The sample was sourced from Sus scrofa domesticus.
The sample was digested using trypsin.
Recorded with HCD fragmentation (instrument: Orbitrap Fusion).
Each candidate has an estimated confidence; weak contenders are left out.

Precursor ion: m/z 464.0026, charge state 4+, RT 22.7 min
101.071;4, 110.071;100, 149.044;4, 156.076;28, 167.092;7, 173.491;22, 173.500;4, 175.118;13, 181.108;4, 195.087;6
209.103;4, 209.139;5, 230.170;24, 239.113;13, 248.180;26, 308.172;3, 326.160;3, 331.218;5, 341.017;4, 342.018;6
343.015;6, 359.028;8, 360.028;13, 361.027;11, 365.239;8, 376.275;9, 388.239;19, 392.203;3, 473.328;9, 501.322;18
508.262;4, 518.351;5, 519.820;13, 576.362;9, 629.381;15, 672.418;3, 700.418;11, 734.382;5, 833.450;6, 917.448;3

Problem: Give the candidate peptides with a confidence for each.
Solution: {"[TMT6plex]-TGLQAHVWRPGAGHH": "99%"}

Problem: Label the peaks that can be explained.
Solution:
156.08: y1
917.45: y8
508.26: y14+++
331.22: b1
388.24: b2
501.32: b3
629.38: b4
700.42: b5
473.33: a3
167.09: GH-CO internal
181.11: AH-CO internal
195.09: GH internal
209.10: AH internal
308.17: AHV internal
101.07: Imm-Q
110.07: Imm-H
230.17: tag ion

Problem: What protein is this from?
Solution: Synaptopodin 2-like protein (A0A480SCG7), residues 964 to 978; number of other genes with the same peptide: 7.